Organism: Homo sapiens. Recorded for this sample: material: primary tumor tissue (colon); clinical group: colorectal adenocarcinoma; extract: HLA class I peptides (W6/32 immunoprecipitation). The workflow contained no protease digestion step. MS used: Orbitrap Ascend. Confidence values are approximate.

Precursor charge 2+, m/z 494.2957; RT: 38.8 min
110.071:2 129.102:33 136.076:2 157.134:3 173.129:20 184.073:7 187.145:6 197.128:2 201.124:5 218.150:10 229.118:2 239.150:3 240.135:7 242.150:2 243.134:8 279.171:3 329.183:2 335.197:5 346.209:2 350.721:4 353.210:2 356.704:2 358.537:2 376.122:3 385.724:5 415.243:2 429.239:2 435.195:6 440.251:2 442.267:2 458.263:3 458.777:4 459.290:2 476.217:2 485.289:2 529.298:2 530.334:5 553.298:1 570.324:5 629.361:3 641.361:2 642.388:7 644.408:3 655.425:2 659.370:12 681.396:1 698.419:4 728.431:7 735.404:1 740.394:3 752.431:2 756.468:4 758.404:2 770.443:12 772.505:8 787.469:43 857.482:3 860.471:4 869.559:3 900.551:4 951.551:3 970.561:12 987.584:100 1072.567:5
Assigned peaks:
218.150 → y2 +KA
346.209 → y3 +Q
459.290 → y4 +L
530.334 → y5 +A
659.370 → y6 +E
787.469 → y7 +K
900.551 → y8 +L
201.124 → b2 +SL
458.263 → b4 +KE
529.298 → b5 +A
642.388 → b6 +L
770.443 → b7 +Q
385.724 → b7^2+
329.183 → y3-NH3
442.267 → y4-NH3
641.361 → y6-H2O
440.251 → b4-H2O
752.431 → b7-H2O
173.129 → a2
485.289 → p-H2O^2+
987.584 → p
ID: SLKEALQKA, 99%
Share of listed intensity explained: 57%
Cleavages seen: 7 of 8
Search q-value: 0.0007
Taxon: Homo sapiens
Order not fixed by the main ion series: K8-A9